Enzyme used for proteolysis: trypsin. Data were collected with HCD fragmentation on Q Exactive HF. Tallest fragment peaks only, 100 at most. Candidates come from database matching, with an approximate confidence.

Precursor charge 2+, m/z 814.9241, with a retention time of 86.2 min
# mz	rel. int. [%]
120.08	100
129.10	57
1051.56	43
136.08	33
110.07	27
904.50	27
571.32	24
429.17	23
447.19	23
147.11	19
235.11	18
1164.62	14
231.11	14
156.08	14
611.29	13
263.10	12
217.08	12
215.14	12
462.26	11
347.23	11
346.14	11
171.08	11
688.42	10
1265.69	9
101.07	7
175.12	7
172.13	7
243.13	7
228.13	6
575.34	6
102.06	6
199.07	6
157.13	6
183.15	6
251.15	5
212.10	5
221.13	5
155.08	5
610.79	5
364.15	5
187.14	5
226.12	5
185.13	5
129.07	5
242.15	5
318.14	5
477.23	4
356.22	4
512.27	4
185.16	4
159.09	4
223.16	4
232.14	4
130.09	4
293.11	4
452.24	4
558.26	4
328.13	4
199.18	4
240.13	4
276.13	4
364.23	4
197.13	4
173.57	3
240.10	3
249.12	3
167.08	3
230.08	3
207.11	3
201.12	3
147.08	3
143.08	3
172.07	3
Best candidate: ESFTLFSELLDSIK [99%]
Formula: C75H117N15O25 | Matched intensity: 48% | Observed mass: 1627.834 Da
Peak annotations: 102.06 = a1+, 120.08 = imm F, 129.10 = y1-H2O+, 130.09 = y1-NH3+, 147.11 = y1+, 199.07 = b2-H2O+, 217.08 = b2+, 346.14 = b3-H2O+, 347.23 = y3+, 356.22 = int ELL, 364.15 = b3+, 447.19 = b4-H2O+, 462.26 = y4+, 575.34 = y5+, 688.42 = y6+, 904.50 = y8+, 1051.56 = y9+, 1265.69 = y11+